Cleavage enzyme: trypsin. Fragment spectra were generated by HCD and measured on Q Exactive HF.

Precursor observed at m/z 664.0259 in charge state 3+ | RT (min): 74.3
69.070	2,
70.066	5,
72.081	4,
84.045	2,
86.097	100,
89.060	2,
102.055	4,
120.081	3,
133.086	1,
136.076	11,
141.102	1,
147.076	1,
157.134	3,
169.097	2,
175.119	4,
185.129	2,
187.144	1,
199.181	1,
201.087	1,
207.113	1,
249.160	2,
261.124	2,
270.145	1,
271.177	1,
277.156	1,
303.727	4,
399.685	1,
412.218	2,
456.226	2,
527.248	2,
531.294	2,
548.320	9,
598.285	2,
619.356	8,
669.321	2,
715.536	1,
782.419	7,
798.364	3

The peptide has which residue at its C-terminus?
The residue is arginine (R).

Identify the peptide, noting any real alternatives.
PATAADAAELLAIYAPYIR
Probability correct: 0.99

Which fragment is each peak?
86.097 -> immonium L/I, 136.076 -> immonium Y, 548.320 -> y(4), 619.356 -> y(5), 782.419 -> y(6), 70.066 -> immonium P, 102.055 -> immonium E, 175.119 -> y(1), 157.134 -> internal LA-28, 798.364 -> b(9), 527.248 -> b(6), 84.045 -> immonium E-18, 531.294 -> y(4)-17, 598.285 -> b(7), 185.129 -> internal LA, 249.160 -> internal IY-28, 169.097 -> b(2), 412.218 -> b(5), 261.124 -> internal PY, 669.321 -> b(8), 201.087 -> internal AE, 141.102 -> a(2), 271.177 -> y(2)-17, 277.156 -> internal IY, 270.145 -> b(3)

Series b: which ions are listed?
b2, b3, b5, b6, b7, b8 and b9.